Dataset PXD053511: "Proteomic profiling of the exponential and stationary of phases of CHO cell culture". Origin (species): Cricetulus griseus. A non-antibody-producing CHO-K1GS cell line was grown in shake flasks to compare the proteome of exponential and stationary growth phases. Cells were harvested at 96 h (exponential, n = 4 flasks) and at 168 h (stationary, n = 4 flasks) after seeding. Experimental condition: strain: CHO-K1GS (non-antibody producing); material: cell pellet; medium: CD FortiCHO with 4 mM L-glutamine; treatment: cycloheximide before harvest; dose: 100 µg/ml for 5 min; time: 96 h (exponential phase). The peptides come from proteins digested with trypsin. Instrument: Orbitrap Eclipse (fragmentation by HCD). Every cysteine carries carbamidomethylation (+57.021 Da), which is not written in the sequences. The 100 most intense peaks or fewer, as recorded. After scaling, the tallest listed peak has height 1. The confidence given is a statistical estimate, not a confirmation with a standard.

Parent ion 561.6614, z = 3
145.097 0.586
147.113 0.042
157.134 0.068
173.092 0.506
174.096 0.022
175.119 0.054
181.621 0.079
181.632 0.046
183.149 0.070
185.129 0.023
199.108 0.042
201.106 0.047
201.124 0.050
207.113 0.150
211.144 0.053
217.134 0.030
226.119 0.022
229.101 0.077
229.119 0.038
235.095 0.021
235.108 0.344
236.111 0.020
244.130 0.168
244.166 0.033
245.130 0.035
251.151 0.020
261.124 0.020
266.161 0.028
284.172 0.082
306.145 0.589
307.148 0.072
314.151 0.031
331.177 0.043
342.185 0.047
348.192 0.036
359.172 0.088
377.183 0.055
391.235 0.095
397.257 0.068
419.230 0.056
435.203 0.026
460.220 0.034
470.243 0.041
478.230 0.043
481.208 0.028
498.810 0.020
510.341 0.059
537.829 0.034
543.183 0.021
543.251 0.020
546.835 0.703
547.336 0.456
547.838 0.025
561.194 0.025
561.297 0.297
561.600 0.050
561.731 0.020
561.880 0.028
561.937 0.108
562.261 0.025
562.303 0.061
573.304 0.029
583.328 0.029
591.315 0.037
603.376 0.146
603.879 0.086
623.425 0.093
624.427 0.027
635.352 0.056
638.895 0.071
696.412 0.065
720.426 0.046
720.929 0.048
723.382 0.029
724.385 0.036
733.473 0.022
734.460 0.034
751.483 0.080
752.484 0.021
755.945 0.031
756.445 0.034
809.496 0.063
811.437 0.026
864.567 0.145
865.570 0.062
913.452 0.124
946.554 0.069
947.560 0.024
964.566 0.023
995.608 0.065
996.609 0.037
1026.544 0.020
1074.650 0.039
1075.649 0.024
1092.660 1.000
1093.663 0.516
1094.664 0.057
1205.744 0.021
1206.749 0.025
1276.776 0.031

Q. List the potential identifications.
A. TAAYAIPMLQLLLHK
Est. probability: 0.99

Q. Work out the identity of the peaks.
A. 145.097 -> a2; 147.113 -> y1; 157.134 -> internal AI-CO; 173.092 -> b2; 174.096 -> b2+i; 183.149 -> internal IP-CO; 185.129 -> internal AI; 201.106 -> internal PM-CO; 207.113 -> internal AY-CO; 211.144 -> internal IP; 226.119 -> b3-H2O; 229.101 -> internal PM; 235.108 -> internal AY; 236.111 -> internal AY+i; 244.130 -> b3; 245.130 -> internal ML; 251.151 -> internal LH; 266.161 -> y2-H2O; 284.172 -> y2; 306.145 -> internal AAY; 307.148 -> internal AAY+i; 342.185 -> internal IPM; 348.192 -> internal YAI; 377.183 -> internal AAYA; 397.257 -> y3; 419.230 -> internal AYAI; 460.220 -> b5-H2O; 470.243 -> internal PMLQ; 478.230 -> b5; 510.341 -> y4; 546.835 -> y9(2+); 547.336 -> y9(2+)+i; 547.838 -> y9(2+)+2i; 573.304 -> b6-H2O; 583.328 -> internal PMLQL; 591.315 -> b6; 603.376 -> y10(2+); 603.879 -> y10(2+)+i; 623.425 -> y5; 624.427 -> y5+i; 638.895 -> y11(2+); 696.412 -> internal PMLQLL; 720.426 -> y12(2+); 720.929 -> y12(2+)+i; 734.460 -> y6-NH3; 751.483 -> y6; 752.484 -> y6+i; 755.945 -> y13(2+); 756.445 -> y13(2+)+i; 864.567 -> y7; 865.570 -> y7+i; 995.608 -> y8; 996.609 -> y8+i; 1092.660 -> y9; 1093.663 -> y9+i; 1094.664 -> y9+2i; 1205.744 -> y10; 1206.749 -> y10+i; 1276.776 -> y11

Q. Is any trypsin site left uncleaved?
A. No missed sites.

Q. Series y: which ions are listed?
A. y1, y2, y3, y4, y5, y6, y7, y8, y9, y10, y11, y12 and y13.

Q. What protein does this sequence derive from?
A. RNA helicase (H671_1g1696, A0A061ILD1), residues 58 to 72 (other genes whose proteins hold it: 1).

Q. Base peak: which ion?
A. Ion y9 is the peak at m/z 1092.660: the last 9 residues (PMLQLLLHK), charge 1+.